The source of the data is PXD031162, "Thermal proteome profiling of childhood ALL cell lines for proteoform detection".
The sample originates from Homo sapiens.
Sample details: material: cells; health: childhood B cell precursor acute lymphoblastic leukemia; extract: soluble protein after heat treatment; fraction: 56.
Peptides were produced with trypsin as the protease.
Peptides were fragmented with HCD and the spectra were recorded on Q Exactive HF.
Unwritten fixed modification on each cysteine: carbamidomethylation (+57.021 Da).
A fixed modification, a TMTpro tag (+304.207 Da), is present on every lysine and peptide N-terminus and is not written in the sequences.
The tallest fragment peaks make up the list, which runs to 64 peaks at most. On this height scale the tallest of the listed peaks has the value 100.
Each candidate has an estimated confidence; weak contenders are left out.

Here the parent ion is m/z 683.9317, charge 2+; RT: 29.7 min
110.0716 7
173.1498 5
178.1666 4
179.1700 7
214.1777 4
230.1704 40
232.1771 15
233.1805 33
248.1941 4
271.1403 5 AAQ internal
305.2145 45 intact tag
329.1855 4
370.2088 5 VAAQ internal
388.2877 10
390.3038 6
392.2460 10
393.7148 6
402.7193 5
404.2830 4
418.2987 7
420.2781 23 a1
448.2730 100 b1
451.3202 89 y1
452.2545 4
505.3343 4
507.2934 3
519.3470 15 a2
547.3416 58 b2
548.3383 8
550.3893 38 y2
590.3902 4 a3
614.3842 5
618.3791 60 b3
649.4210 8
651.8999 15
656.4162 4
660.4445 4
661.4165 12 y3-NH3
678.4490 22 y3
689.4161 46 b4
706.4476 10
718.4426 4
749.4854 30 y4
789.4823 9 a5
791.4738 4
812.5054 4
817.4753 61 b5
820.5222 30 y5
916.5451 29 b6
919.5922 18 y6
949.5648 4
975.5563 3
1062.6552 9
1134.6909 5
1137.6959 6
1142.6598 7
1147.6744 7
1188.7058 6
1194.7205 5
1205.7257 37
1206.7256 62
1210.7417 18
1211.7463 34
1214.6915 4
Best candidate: E(me)VAAQVK (highly likely)
Modifications: methylation on E1
Elemental formula: C49[13C]14H109N11[15N]4O17
Theoretical neutral mass: 1365.8477 Da
Error: +0.8 ppm
Share of listed intensity explained: 61%
Cleavages seen: 6 of 6
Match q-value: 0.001
Taxon: Homo sapiens
Order taken from the database: none